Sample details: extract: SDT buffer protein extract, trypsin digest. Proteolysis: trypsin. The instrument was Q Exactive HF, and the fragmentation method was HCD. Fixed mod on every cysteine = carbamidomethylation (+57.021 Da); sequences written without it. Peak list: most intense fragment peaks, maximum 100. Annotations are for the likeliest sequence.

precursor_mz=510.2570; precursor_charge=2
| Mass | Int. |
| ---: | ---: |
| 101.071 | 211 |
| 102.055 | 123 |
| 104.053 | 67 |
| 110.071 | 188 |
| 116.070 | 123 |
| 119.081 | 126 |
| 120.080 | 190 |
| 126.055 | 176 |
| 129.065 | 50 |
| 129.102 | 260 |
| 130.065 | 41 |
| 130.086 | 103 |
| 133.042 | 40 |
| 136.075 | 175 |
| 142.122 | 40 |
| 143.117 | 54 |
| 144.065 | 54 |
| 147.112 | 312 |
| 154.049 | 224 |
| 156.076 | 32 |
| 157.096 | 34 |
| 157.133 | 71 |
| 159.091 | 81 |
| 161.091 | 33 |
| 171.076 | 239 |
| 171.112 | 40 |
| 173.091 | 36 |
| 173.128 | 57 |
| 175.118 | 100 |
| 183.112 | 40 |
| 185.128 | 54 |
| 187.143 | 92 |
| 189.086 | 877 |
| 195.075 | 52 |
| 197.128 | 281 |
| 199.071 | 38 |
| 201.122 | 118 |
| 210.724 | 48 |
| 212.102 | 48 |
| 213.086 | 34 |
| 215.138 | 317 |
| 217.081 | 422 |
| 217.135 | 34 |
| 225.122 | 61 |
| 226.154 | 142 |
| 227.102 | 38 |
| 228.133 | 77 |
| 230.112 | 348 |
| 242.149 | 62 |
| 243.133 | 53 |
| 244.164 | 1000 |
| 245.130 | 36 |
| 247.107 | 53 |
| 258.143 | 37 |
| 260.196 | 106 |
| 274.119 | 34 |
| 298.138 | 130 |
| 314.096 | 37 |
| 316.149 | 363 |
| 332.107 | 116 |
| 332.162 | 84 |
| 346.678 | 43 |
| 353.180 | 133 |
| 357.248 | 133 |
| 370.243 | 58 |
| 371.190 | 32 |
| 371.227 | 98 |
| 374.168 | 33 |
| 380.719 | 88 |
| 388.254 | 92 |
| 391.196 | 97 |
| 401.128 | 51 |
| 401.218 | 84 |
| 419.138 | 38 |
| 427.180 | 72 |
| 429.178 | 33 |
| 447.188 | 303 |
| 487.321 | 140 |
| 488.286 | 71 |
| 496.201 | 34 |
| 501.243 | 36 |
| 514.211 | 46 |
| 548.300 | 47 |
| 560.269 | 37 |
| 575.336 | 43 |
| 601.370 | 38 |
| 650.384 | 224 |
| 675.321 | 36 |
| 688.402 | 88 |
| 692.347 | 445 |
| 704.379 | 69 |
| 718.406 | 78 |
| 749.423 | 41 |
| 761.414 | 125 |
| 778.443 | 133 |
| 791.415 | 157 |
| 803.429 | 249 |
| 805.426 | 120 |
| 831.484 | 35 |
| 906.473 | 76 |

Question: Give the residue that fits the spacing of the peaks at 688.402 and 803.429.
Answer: A gap of 115.027 fits aspartate (D), residue mass 115.027.

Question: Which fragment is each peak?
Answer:
147.112,y1
388.254,y3
601.370,y5
688.402,y6
803.429,y7
217.081,b2
332.107,b3
419.138,b4
129.102,y1-H2O
130.086,y1-NH3
258.143,y2-NH3
370.243,y3-H2O
371.227,y3-NH3
199.071,b2-H2O
314.096,b3-H2O
401.128,b4-H2O
189.086,a2
501.243,precursor-H2O 2+
101.071,immonium Q

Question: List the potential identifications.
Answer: TDDSGRLQK, confident, 98%

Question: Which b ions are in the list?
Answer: b2, b3 and b4.

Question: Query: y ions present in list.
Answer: y1, y3, y5, y6 and y7.

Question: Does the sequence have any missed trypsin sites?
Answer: Missed after R6; count 1.